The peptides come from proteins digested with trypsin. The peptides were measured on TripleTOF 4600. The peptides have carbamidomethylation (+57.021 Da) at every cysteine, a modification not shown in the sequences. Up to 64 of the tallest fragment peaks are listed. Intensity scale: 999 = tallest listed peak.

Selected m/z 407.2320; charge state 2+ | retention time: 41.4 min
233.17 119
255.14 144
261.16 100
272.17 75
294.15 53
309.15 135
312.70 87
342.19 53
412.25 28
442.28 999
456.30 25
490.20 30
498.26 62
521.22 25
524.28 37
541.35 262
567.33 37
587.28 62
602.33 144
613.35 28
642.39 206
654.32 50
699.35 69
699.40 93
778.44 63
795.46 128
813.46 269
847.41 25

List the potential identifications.
GNTVGLPR 0.98

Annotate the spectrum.
y2 = 272.17 | y4 = 442.28 | b6-H2O = 524.28 | y5 = 541.35 | y6 = 642.39 | p = 813.46